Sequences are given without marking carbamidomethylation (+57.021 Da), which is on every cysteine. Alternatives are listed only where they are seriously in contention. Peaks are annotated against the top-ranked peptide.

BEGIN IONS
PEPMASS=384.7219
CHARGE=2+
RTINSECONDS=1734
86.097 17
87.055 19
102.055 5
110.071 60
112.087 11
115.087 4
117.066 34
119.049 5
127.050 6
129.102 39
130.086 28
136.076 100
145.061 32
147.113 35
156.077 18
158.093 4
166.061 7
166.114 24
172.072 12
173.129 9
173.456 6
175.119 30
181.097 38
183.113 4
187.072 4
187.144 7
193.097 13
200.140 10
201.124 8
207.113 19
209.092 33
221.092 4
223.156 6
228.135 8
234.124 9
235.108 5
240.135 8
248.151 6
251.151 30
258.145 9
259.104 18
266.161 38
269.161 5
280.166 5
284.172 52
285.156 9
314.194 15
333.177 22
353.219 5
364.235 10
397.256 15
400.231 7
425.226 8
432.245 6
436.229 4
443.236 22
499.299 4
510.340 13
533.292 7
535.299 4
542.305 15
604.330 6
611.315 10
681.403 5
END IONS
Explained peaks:
immonium H: 110.071
y2: 284.172
y1-H2O: 129.102
y2-H2O: 266.161
y1: 147.113
a2: 117.066
b2: 145.061
y1-NH3: 130.086
immonium N: 87.055
b3: 259.104
immonium L/I: 86.097
y3: 397.256
y4: 510.340
internal LLH: 364.235
internal GNL: 285.156
b2-H2O: 127.050
y6: 681.403
ID: SGNLLHK (almost certain, 99%)
Modifications: none | Chemical formula: C33H57N11O10 | Precursor mass error: +0.3 ppm | Matched intensity: 42% | Bonds covered: 6 of 6 | Protein: MORN repeat protein (HMPREF0397_0542, D5RBF7) | Protein positions: 181-187 | Taxon: Fusobacterium nucleatum | Measured neutral mass: 767.429 Da | Order not fixed by the main ion series: none

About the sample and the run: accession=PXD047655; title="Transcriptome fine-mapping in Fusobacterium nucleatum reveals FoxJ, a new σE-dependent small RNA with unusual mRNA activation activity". The sample was obtained from Fusobacterium nucleatum subsp. nucleatum ATCC 23726. Sample conditions: strain: ATCC 23726; material: cells; genome: NZ_CP028109.1. Cleaved with trypsin. Spectra from Orbitrap Fusion, fragmentation method HCD.